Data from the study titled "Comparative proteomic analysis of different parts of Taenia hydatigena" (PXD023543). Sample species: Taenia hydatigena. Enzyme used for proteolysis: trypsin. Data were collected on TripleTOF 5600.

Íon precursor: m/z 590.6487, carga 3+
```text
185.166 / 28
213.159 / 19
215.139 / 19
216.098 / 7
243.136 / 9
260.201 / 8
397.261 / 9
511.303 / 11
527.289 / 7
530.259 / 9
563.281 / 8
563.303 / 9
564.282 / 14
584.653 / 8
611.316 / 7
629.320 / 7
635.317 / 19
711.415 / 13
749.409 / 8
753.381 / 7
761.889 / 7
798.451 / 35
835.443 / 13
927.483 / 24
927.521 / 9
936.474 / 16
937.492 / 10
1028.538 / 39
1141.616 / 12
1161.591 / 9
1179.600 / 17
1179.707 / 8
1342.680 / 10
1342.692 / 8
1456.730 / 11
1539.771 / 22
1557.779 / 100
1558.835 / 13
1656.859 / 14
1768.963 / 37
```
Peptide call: IVTNSNLTESSINHLK [99%]
Monoisotopic mass: 1768.9319 Da | Precursor error: -4.3 ppm | Share of listed intensity explained: 63% | Bond coverage: 12 of 15 | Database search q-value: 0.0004 | Observed mass: 1768.924 Da | Order taken from the database: S5-N6, S11-I12, L15-K16
Marked peaks:
260.201  y2
397.261  y3
511.303  y4
711.415  y6
798.451  y7
927.483  y8
1028.538  y9
1141.616  y10
1342.692  y12
1456.730  y13
1557.779  y14
1656.859  y15
213.159  b2
629.320  b6
1539.771  y14-H2O
611.316  b6-H2O
185.166  a2
584.653  precursor-H2O³⁺
215.139  LT internal
216.098  TN internal